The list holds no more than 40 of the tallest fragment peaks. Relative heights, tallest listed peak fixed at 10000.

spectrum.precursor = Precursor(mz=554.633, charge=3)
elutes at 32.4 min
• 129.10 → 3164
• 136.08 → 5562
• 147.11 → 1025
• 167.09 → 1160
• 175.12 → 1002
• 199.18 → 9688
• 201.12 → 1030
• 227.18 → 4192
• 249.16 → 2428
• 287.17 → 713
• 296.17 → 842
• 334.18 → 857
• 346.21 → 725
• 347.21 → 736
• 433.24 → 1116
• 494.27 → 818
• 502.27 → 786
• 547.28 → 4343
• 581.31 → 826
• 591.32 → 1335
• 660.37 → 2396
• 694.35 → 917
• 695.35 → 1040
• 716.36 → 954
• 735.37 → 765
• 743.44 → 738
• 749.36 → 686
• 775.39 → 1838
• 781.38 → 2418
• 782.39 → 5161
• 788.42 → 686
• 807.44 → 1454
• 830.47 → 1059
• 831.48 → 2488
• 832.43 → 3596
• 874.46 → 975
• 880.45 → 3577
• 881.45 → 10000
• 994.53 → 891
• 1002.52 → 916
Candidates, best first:
* (cam)-TKPYIQVDIGGGQTK: 55%
* TK(cam)PYIQVDIGGGQTK: 20%
* anything else: 25%
Fragment ions, assuming the first:
• 129.10 → 3164 = y1-H2O
• 136.08 → 5562 = Imm-Y
• 147.11 → 1025 = y1
• 167.09 → 1160 = ?
• 175.12 → 1002 = ?
• 199.18 → 9688 = ?
• 201.12 → 1030 = ?
• 227.18 → 4192 = ?
• 249.16 → 2428 = ?
• 287.17 → 713 = b2
• 296.17 → 842 = ?
• 334.18 → 857 = ?
• 346.21 → 725 = ?
• 347.21 → 736 = ?
• 433.24 → 1116 = y4
• 494.27 → 818 = ?
• 502.27 → 786 = ?
• 547.28 → 4343 = b4
• 581.31 → 826 = ?
• 591.32 → 1335 = ?
• 660.37 → 2396 = b5
• 694.35 → 917 = ?
• 695.35 → 1040 = ?
• 716.36 → 954 = int. PYIQVD
• 735.37 → 765 = ?
• 743.44 → 738 = ?
• 749.36 → 686 = ?
• 775.39 → 1838 = y8
• 781.38 → 2418 = ?
• 782.39 → 5161 = ?
• 788.42 → 686 = b6
• 807.44 → 1454 = ?
• 830.47 → 1059 = ?
• 831.48 → 2488 = ?
• 832.43 → 3596 = ?
• 874.46 → 975 = y9
• 880.45 → 3577 = ?
• 881.45 → 10000 = ?
• 994.53 → 891 = ?
• 1002.52 → 916 = b8

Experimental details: The sample material stems from Mus musculus. Recorded for this sample: material: keratinocytes; genotype: Cre-inducible TurboID-MAP3K1 transgenic. Enzymatic digestion was performed using trypsin. Peptides were fragmented with HCD and the spectra were recorded on Orbitrap Eclipse.